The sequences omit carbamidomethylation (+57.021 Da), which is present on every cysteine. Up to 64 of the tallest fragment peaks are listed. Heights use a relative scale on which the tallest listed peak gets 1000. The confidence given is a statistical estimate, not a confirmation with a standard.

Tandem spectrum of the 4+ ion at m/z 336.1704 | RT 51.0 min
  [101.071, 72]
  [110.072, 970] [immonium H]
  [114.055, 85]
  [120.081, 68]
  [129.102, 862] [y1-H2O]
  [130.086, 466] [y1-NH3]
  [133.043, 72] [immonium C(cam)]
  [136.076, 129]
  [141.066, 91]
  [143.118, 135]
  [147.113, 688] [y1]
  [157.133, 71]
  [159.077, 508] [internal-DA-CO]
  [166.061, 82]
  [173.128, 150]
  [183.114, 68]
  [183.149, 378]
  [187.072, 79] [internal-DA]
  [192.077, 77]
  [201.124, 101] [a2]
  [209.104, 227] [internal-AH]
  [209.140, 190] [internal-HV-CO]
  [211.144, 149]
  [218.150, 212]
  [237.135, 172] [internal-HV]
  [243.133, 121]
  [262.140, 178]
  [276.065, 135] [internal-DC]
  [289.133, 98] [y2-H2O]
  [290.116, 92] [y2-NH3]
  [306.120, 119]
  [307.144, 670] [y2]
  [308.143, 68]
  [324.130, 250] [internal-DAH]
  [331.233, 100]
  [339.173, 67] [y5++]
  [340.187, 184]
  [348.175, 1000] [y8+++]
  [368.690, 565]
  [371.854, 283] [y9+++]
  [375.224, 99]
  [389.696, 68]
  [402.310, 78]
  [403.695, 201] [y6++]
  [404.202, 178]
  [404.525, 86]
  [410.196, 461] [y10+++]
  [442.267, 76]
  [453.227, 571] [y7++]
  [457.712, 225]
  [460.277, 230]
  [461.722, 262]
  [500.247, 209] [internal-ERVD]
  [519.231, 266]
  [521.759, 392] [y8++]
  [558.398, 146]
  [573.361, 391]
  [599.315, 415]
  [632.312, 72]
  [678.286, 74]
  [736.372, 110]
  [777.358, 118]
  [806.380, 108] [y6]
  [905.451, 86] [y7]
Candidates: {"LDAHVERVDCK": "99%"}
Modified residues: only the fixed ones; Molecular formula: C55H92N18O19S; Error: +1.3 ppm; Cleavages seen: 8 of 10; Order not fixed by the main ion series: R7-D9

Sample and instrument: The biological source of the sample is Homo sapiens. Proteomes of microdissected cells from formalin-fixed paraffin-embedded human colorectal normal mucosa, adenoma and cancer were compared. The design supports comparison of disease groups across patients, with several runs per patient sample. Sample conditions: material: colorectal tissue, microdissected cells (FFPE); clinical group: normal mucosa. Proteolysis: trypsin. Fragmentation used: HCD.